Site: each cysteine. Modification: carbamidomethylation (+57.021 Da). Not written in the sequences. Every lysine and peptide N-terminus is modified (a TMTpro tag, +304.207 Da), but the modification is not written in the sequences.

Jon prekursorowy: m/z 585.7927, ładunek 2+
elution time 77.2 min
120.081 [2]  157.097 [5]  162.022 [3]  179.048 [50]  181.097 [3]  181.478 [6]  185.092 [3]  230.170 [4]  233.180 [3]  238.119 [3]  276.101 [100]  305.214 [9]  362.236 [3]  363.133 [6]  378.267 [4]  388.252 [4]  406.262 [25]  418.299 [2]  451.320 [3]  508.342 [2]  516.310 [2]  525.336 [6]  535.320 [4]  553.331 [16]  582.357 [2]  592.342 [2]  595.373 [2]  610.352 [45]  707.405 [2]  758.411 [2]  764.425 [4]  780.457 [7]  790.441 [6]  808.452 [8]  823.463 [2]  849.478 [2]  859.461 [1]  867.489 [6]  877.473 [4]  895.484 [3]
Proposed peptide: TFGPTSPC - very strong
PTMs: only the fixed ones
Elemental formula: C45[13C]7H80N10[15N]2O16S
Calculated mass: 1169.5712 Da
Precursor mass error: -0.3 ppm
Bonds covered: 7 of 7
From protein: Serine/threonine-protein phosphatase 6 regulatory subunit 2 (Ppp6r2, Q8R3Q2)
Neutral mass: 1169.571 Da
Stretches of unproven order: none
Peak identities:
* 120.081 = F immonium
* 157.097 = int SP-CO
* 179.048 = y(1)
* 185.092 = int SP
* 276.101 = y(2)
* 305.214 = tag ion
* 363.133 = y(3)
* 378.267 = a(1)
* 406.262 = b(1)
* 525.336 = a(2)
* 535.320 = b(2)-H2O
* 553.331 = b(2)
* 582.357 = a(3)
* 592.342 = b(3)-H2O
* 610.352 = b(3)
* 707.405 = b(4)
* 780.457 = a(5)
* 790.441 = b(5)-H2O
* 808.452 = b(5)
* 867.489 = a(6)
* 877.473 = b(6)-H2O
* 895.484 = b(6)

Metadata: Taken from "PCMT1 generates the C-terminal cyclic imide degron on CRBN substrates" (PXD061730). Organisms in this study: Homo sapiens and Mus musculus. Recorded for this sample: run type: fraction series; material: hippocampus; tmt channels: wild type and Crbn knockout mice (4 each); fraction: 4. Proteins were cut into peptides with trypsin. Fragmentation was carried out by HCD, with Orbitrap Eclipse as the instrument.